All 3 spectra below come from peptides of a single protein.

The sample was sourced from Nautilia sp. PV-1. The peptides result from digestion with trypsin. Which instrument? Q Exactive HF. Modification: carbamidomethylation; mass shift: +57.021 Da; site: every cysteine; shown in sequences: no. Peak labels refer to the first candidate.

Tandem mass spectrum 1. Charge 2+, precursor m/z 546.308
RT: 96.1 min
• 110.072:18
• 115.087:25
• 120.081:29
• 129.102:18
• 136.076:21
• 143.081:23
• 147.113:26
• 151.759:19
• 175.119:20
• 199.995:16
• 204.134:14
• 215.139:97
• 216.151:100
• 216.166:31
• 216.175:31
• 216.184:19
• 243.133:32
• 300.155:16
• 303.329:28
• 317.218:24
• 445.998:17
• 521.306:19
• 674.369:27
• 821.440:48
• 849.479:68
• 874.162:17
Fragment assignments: 147.113 y1 +K; 204.134 y2 +G; 317.218 y3 +L; 521.306 y5 +GF; 849.479 y9; 243.133 b2 +LE; 300.155 b3 +G; 129.102 y1-H2O; 215.139 a2; 120.081 imm(F)
Shortlist:
- LEGATVGFLGK (secure, 99%)

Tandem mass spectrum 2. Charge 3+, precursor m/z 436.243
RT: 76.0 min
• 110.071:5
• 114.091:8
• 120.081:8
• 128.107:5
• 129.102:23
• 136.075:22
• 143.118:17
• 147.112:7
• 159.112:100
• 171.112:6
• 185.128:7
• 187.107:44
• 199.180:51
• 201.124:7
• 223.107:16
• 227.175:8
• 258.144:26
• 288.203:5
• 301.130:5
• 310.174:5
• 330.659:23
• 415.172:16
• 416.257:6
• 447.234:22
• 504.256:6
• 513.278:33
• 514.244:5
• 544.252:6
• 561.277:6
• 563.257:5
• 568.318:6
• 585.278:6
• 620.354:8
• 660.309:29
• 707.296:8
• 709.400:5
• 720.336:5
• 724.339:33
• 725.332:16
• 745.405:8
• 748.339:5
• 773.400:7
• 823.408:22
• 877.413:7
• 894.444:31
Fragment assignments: 147.112 y1 +K; 310.174 y2 +Y; 447.234 y3 +H; 561.277 y4 +N; 724.339 y5 +Y; 823.408 y6 +V; 894.444 y7 +A; 227.175 b2 +II; 129.102 y1-H2O; 544.252 y4-NH3; 877.413 y7-NH3; 199.180 a2; 258.144 int. SVA; 415.172 int. YNH; 110.071 imm(H); 136.075 imm(Y)
Shortlist:
- IISVAVYNHYK (secure, 99%)

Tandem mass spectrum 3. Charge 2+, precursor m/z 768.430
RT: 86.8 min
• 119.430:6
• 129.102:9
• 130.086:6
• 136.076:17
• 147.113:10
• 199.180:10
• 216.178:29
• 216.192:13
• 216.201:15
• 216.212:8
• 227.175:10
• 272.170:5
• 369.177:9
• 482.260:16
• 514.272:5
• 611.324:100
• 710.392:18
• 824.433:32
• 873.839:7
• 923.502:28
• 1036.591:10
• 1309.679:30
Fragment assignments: 514.272 y5; 611.324 y6 +P; 710.392 y7 +V; 824.433 y8 +N; 923.502 y9 +V; 1036.591 y10 +I; 1309.679 y13 +EGS; 227.175 b2 +II; 482.260 b5-H2O; 199.180 a2
Shortlist:
- IIEGSIVNVPPQGGR (secure, 99%)

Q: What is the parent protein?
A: ATP-dependent Clp protease ATP-binding subunit ClpX (clpX, B9L773, Nautilia profundicola).

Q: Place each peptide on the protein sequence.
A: IISVAVYNHYK (81-91), IIEGSIVNVPPQGGR (207-221), LEGATVGFLGK (255-265).

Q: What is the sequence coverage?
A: 9% of the sequence (37 out of 407 residues).